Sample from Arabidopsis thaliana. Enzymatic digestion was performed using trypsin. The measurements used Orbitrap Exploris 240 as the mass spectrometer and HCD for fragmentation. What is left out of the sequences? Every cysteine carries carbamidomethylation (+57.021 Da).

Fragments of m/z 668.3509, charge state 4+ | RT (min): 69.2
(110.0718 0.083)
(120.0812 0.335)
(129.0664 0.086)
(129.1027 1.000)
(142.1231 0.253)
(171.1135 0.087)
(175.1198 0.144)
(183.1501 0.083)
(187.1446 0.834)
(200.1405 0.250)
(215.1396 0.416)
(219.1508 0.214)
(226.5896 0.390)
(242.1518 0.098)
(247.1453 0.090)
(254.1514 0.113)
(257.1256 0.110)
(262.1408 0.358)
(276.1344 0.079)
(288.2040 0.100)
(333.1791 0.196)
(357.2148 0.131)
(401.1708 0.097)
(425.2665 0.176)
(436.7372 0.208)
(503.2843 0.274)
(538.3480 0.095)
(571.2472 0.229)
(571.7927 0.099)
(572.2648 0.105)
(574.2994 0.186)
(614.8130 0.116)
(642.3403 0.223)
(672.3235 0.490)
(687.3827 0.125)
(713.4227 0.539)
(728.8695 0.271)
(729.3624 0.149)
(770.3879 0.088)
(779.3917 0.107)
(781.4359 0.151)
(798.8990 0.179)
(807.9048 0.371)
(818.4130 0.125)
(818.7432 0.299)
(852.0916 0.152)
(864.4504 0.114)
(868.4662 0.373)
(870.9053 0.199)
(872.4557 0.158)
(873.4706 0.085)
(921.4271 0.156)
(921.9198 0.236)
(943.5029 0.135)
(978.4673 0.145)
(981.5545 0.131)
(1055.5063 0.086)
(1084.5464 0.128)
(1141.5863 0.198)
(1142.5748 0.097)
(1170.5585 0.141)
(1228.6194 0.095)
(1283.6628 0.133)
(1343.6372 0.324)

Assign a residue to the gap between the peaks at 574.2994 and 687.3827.
The spacing comes out at 113.0833. That corresponds to leucine or isoleucine (L/I), residue mass 113.0841.

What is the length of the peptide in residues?
Length: 24 residues.

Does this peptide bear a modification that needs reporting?
Yes. Modification(s): deamidation on N14.

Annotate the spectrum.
[(175.1198, "y(1)"), (288.2040, "y(2)"), (425.2665, "y(3)"), (538.3480, "y(4)"), (781.4359, "y(6)"), (868.4662, "y(7)"), (981.5545, "y(8)"), (1141.5863, "y(9)"), (1228.6194, "y(10)"), (614.8130, "y(10)++"), (1343.6372, "y(11)"), (672.3235, "y(11)++"), (728.8695, "y(12)++"), (779.3917, "y(13)++"), (807.9048, "y(14)++"), (864.4504, "y(15)++"), (247.1453, "b(2)"), (574.2994, "b(5)"), (687.3827, "b(6)"), (872.4557, "b(8)"), (943.5029, "b(9)"), (770.3879, "y(13)-H2O++"), (798.8990, "y(14)-H2O++"), (219.1508, "a(2)"), (242.1518, "internal GAI"), (257.1256, "internal QGA"), (110.0718, "immonium H"), (120.0812, "immonium F")]

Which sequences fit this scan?
VFQQALQGAIGTLN[Deamidated]SCLSNELHLR (prob. 0.99)

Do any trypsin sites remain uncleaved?
No missed sites.

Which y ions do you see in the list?
y1, y2, y3, y4, y6, y7, y8, y9, y10, y11, y12, y13, y14 and y15.